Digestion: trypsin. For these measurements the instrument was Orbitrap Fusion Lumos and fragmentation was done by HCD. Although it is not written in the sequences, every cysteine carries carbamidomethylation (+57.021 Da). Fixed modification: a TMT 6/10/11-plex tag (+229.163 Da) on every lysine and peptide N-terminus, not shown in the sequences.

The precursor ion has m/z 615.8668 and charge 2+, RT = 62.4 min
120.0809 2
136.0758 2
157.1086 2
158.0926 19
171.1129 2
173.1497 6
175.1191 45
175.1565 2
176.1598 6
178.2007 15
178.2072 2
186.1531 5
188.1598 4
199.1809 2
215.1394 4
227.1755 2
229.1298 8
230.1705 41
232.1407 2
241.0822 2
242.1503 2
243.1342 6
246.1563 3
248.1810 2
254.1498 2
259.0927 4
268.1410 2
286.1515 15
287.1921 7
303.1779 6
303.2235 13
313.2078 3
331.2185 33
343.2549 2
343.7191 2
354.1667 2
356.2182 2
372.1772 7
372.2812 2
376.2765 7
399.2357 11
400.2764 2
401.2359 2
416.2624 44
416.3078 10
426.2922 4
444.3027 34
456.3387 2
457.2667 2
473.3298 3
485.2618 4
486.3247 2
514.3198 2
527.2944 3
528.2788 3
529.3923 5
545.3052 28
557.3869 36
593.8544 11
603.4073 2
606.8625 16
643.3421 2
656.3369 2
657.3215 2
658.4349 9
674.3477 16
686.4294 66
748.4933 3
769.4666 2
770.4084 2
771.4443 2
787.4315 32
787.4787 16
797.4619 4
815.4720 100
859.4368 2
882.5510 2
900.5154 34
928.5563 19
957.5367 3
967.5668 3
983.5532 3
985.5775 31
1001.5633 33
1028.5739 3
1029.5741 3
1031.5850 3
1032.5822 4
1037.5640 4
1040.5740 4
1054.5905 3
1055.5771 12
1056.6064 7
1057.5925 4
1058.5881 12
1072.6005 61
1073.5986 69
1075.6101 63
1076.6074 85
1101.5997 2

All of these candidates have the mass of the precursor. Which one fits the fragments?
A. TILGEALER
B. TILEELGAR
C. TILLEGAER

Answer: B

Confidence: almost certain, 99%
Labelled peaks: y1 +R = 175.12, y2 +A = 246.16, y3 +G = 303.18, y4 +L = 416.26, y5 +E = 545.31, y6 +E = 674.35, y7 +L = 787.43, y8 +I = 900.52, b1 +T = 331.22, b2 +I = 444.30, b3 +L = 557.39, b4 +E = 686.43, b5 +E = 815.47, b6 +L = 928.56, b7 +G = 985.58, b8 +A = 1056.61, y1-18 = 157.11, y1-17 = 158.09, y2-17 = 229.13, y3-17 = 286.15, y4-17 = 399.24, y5-18 = 527.29, y5-17 = 528.28, y6-18 = 656.34, y6-17 = 657.32, y7-17 = 770.41, b2-18 = 426.29, b5-18 = 797.46, b7-18 = 967.57, a1 = 303.22, a2 = 416.31, a3 = 529.39, a4 = 658.43, a5 = 787.48, p-18^2+ = 606.86, int(LG) = 171.11, int(IL-28) = 199.18, int(LE-28) = 215.14, int(IL) = 227.18, int(EE-18) = 241.08, int(LGA) = 242.15, int(LE) = 243.13, int(EE) = 259.09, int(LEE-18) = 354.17, int(ILE) = 356.22, int(LEE) = 372.18, int(ILEE) = 485.26, intact tag = 230.17